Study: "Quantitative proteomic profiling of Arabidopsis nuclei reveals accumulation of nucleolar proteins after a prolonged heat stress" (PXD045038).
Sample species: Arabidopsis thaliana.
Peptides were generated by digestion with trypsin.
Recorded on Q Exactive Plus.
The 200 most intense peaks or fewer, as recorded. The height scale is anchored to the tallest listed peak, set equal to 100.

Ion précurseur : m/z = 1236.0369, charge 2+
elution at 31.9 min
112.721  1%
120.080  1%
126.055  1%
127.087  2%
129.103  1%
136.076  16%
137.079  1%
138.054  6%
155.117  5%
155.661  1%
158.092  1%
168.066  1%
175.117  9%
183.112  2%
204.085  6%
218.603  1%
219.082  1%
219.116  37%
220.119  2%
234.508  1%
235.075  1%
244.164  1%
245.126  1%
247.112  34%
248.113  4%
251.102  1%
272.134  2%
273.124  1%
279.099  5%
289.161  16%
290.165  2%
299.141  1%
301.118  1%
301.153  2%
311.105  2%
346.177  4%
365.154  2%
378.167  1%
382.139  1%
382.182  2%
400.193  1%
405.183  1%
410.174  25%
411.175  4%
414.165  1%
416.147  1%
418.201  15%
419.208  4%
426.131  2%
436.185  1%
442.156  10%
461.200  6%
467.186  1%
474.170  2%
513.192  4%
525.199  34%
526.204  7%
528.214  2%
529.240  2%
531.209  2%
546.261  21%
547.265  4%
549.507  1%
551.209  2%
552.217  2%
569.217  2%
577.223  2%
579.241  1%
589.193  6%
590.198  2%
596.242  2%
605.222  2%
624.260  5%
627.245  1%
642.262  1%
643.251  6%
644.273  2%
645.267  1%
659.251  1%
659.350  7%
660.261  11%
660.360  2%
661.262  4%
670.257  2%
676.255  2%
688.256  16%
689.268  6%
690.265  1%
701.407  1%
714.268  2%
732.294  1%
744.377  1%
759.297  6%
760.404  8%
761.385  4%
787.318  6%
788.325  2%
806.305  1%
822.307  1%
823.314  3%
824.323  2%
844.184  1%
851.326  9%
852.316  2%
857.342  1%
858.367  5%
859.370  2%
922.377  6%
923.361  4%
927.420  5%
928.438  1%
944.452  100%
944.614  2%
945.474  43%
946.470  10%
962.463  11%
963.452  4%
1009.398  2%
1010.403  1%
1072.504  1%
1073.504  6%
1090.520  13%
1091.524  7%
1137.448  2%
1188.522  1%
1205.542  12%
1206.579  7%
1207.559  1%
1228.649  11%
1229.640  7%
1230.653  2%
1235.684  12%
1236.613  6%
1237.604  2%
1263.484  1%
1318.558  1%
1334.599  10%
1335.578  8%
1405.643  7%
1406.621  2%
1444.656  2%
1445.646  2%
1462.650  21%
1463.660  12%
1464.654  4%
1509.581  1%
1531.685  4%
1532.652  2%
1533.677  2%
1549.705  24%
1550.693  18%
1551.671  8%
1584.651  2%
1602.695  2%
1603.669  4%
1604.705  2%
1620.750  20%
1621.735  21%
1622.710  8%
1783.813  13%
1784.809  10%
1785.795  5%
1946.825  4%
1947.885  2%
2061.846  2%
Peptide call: M[Oxidation]VYDYYASGAEDQW[Oxidation]TLQENR - probable, 90%
Modifications: oxidation on M1 and oxidation on W14
Theoretical neutral mass: 2470.0383 Da
Precursor error: +8.5 ppm
Cleavages seen: 18 of 19
Residues the ladder does not order: M1-V2
Fragment annotation: 136.076: immonium Y | 137.079: immonium Y iso1 | 158.092: y1-NH3 | 175.117: y1 | 183.112: b2-CH4SO | 219.116: a2 | 220.119: a2 iso1 | 247.112: b2 | 248.113: b2 iso1 | 251.102: int(YD-CO) | 272.134: y2-NH3 | 279.099: int(YD) | 289.161: y2 | 290.165: y2 iso1 | 346.177: b3-CH4SO | 378.167: int(VYD) | 382.182: a3 | 400.193: y3-H2O | 410.174: b3 | 411.175: b3 iso1 | 418.201: y3 | 419.208: y3 iso1 | 461.200: b4-CH4SO | 525.199: b4 | 526.204: b4 iso1 | 529.240: y4-NH3 | 546.261: y4 | 547.265: y4 iso1 | 605.222: int(YDYY) | 624.260: b5-CH4SO | 659.350: y5 | 670.257: b5-H2O | 688.256: b5 | 760.404: y6 | 851.326: b6 | 858.367: b7-CH4SO | 859.370: b7-CH4SO iso1 | 922.377: b7 | 944.452: y7-H2O | 962.463: y7 | 1009.398: b8 | 1010.403: b8 iso1 | 1072.504: y8-H2O | 1073.504: y8-NH3 | 1090.520: y8 | 1091.524: y8 iso1 | 1137.448: b10 | 1188.522: y9-NH3 | 1205.542: y9 | 1334.599: y10 | 1405.643: y11 | 1444.656: y12-H2O | 1445.646: y12-NH3 | 1462.650: y12 | 1463.660: y12 iso1 | 1464.654: y12 iso2 | 1509.581: b13 | 1531.685: y13-H2O | 1532.652: y13-NH3 | 1549.705: y13 | 1602.695: y14-H2O | 1603.669: y14-NH3 | 1620.750: y14 | 1783.813: y15 | 1784.809: y15 iso1 | 1946.825: y16 | 2061.846: y17